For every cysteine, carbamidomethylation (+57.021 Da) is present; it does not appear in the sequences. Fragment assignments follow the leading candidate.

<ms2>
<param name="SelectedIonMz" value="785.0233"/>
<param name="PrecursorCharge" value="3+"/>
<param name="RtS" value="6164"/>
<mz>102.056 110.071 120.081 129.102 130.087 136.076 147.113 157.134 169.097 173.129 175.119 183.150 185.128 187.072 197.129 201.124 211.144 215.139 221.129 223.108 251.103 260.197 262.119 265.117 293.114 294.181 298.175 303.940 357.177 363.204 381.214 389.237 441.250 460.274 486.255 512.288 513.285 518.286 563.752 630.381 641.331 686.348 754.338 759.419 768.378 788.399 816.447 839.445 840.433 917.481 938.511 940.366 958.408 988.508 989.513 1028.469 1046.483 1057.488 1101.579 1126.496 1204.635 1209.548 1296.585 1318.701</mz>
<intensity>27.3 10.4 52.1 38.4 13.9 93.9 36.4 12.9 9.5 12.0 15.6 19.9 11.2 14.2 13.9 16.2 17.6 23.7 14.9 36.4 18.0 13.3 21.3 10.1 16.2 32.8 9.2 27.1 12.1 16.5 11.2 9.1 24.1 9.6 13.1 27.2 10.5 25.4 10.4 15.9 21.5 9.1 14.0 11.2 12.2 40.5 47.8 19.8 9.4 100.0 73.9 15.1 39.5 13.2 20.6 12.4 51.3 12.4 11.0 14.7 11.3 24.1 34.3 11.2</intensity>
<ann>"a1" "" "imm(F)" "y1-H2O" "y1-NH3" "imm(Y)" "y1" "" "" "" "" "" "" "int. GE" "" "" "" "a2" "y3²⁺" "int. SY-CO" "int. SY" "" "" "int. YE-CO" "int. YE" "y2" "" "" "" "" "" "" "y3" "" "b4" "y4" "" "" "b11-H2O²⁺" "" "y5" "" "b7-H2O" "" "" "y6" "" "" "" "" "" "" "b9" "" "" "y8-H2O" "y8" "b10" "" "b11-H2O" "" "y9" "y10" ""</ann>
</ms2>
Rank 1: ELDKNGDGEVSYEEFEAFFK
How sure: secure, 99%
Modifications: none
Formula: C106H149N23O38
Mass error: +2.0 ppm
Cleavages seen: 11 of 19
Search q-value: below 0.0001
Organism: Mus musculus
Probably co-isolated: ALEFQHIVPISTVTGEGIAELK, charge 3, m/z 784.77; its peaks: b2 185.128 | y2 260.197 | y3 389.237 | y4 460.274 | y6 630.381 | y8 816.447 | b7 839.445 | b8 938.511

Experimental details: Sample from Mus musculus. Sample details: genotype: wild type; health: healthy. The peptides result from digestion with trypsin. Run on Q Exactive HF-X, fragmented with HCD.